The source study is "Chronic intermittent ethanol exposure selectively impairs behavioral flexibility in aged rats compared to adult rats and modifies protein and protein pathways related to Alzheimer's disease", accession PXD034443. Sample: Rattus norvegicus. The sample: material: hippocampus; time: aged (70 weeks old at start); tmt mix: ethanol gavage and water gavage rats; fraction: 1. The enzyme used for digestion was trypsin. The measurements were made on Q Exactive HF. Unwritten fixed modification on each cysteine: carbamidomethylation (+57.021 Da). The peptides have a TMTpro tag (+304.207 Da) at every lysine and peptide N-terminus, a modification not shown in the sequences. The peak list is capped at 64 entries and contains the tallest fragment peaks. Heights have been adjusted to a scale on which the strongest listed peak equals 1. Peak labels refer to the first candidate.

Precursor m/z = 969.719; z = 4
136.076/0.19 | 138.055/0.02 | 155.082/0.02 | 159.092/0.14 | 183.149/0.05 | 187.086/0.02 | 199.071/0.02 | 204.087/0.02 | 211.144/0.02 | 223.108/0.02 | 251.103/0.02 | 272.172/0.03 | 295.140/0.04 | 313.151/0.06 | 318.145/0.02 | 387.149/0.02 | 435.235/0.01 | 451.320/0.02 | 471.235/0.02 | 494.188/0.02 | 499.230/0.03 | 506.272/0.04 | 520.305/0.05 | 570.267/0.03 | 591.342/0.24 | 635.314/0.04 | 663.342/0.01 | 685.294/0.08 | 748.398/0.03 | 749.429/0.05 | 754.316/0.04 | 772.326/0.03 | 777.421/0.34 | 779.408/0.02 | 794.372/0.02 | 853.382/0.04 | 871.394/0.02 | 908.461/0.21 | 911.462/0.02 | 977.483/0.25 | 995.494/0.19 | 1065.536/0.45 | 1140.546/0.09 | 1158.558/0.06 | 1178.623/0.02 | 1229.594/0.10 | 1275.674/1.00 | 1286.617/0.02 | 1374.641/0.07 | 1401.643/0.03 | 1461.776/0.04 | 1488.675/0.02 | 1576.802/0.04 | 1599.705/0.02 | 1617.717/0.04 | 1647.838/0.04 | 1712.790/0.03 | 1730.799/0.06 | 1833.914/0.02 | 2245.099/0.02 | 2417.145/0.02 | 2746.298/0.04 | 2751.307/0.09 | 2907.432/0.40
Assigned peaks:
y2 +PR: 272.172
y3 +Y: 435.235
y4 +A: 506.272
y5 +E: 635.314
y6 +I: 748.398
y7 +Y: 911.462
y9 +PG: 1065.536
y10 +L: 1178.623
y11 +P: 1275.674
y13 +SV: 1461.776
y14 +D: 1576.802
y15 +A: 1647.838
y16 +W: 1833.914
b2 +SQ: 520.305
b3 +A: 591.342
b4 +W: 777.421
b5 +M: 908.461
b6 +S: 995.494
b7 +Y: 1158.558
b8 +A: 1229.594
b9 +G: 1286.617
b10 +D: 1401.643
b11 +S: 1488.675
b12 +E: 1617.717
b13 +L: 1730.799
b6-18: 977.483
b7-18: 1140.546
b12-18: 1599.705
b13-18: 1712.790
a4: 749.429
PG internal: 155.082
LP-28 internal: 183.149
LP internal: 211.144
SY-28 internal: 223.108
SY internal: 251.103
PSQ-18 internal: 295.140
PSQ internal: 313.151
PGY internal: 318.145
PSQW internal: 499.230
PSQWA internal: 570.267
PSQWAD internal: 685.294
immonium Y: 136.076
immonium W: 159.092
Best candidate: SQAWMSYAGDSELPSQWADSVPLPGYIEAYPR
ID confidence: 0.99
Other possibilities: n/a
Mods: only the fixed ones; Elemental formula: C170[13C]7H256N40[15N]2O54S; Intensity explained: 82%; Cleavages seen: 25 of 31; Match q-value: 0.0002; Precursor neutral mass: 3874.847 Da; Order not shown by the fragments: S1-Q2, P14-Q16, S20-V21, P24-G25, P31-R32